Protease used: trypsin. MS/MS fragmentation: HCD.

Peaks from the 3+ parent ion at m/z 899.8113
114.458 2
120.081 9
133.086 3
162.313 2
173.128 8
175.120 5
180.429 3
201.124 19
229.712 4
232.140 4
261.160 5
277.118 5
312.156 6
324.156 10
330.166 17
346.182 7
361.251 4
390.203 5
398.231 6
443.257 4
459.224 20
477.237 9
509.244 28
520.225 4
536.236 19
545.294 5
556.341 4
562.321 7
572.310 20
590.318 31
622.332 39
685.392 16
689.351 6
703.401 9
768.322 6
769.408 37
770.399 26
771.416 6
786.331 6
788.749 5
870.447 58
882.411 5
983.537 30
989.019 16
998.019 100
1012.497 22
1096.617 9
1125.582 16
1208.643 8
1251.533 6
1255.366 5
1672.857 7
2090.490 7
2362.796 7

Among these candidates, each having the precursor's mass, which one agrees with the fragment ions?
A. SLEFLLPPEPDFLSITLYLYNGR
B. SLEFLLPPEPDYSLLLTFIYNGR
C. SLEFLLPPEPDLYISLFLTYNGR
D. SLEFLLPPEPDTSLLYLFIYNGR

Answer: B
Matched b and y ions: 11 for A, 15 for B, 12 for C and 12 for D.

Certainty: 99%
Interpreted peaks:
120.081 imm F
173.128 a2
175.120 y1
201.124 b2
232.140 y2
261.160 FL internal
277.118 EF internal
312.156 b3-H2O
324.156 PPE internal
330.166 b3
346.182 y3
390.203 LEF internal
459.224 b4-H2O
477.237 b4
509.244 y4
536.236 PPEPD internal
562.321 a5
572.310 b5-H2O
590.318 b5
622.332 y5
685.392 b6-H2O
689.351 PDYSLL internal
703.401 b6
769.408 y6
870.447 y7
983.537 y8
989.019 y17-H2O 2+
998.019 y17 2+
1096.617 y9